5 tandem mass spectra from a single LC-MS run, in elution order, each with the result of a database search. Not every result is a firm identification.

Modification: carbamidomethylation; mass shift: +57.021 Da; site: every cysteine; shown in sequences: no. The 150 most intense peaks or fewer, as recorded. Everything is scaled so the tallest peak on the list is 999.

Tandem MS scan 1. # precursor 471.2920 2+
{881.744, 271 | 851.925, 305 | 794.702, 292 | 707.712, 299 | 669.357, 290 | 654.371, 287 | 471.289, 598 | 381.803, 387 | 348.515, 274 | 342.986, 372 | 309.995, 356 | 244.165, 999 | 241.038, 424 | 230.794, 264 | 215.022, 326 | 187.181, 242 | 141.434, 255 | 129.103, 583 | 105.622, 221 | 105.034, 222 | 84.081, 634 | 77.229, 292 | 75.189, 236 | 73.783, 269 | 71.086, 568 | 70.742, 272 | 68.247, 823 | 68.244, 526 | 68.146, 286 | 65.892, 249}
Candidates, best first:
  KGVKAVDPK, probability 40%
Marked peaks: immonium K-NH3 84.081; y(1)-H2O 129.103; y(2) 244.165; prec²⁺ 471.289

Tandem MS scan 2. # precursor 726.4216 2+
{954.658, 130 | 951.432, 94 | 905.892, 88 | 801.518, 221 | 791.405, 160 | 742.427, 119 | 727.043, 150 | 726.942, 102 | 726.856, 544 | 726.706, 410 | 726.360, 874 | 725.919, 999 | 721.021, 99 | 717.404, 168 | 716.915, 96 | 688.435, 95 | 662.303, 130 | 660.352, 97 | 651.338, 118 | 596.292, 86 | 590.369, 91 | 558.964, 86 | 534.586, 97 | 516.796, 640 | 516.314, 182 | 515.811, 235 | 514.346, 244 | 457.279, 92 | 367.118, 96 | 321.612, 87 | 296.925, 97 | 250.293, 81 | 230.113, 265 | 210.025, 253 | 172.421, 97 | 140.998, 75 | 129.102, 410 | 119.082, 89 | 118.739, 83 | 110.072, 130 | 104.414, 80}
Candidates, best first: no peptide assigned

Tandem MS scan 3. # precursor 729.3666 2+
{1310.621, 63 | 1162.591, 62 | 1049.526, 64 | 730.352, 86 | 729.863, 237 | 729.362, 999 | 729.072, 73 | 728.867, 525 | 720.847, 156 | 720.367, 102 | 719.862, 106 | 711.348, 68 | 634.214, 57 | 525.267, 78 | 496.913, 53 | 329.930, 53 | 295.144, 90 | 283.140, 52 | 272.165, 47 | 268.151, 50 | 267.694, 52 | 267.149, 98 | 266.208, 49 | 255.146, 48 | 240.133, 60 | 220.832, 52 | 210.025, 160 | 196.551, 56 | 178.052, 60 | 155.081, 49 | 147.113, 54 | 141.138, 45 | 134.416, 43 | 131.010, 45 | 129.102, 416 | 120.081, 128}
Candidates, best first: unidentified

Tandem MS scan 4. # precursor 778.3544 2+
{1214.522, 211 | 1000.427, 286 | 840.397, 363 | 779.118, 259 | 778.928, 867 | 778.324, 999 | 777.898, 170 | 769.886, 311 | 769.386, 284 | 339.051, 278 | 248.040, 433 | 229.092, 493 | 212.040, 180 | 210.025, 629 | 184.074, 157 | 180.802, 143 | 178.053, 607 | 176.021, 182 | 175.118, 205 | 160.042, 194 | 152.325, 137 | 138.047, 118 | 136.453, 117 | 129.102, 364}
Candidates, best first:
  NNIDVCPECGHLK, probability 90%
Monoisotopic mass: 1554.6919 Da | Order taken from the database: D4-V5, P7-K13
Marked peaks: y(1)-H2O 129.102; b(2) 229.092; y(7) 840.397; y(8) 1000.427; y(10) 1214.522

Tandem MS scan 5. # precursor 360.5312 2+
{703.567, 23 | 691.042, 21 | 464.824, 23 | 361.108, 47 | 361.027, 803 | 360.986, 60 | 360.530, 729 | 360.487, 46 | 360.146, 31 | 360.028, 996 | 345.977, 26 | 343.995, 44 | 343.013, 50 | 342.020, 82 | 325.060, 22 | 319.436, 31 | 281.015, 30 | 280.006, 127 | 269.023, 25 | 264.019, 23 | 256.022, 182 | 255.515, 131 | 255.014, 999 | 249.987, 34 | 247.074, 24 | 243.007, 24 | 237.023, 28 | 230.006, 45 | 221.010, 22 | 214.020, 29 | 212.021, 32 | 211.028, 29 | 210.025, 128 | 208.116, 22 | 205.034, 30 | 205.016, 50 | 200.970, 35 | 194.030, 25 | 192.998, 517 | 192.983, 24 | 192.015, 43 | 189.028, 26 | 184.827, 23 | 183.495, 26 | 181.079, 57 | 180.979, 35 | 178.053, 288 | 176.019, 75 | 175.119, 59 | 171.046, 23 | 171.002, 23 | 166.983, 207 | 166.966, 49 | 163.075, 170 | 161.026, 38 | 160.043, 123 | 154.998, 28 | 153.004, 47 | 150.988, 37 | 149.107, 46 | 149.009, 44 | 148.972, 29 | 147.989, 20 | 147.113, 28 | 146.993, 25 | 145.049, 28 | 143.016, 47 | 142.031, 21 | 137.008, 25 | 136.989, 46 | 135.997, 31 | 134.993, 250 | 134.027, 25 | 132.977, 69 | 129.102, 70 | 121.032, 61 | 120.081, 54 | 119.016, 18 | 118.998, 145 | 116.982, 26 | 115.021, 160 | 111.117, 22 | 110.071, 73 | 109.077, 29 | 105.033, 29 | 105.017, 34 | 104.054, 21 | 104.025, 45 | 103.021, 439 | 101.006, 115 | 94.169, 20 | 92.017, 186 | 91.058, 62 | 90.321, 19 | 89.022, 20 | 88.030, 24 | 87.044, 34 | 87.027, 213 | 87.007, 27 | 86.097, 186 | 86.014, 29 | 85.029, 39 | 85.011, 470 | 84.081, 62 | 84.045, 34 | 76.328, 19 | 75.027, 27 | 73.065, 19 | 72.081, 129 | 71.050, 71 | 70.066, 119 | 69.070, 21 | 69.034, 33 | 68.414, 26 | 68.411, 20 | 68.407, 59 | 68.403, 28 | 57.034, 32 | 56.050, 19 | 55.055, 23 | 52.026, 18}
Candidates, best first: unassigned

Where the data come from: Species in the dataset: Homo sapiens and Mus musculus. Proteolysis: trypsin. For these measurements the instrument was Q Exactive.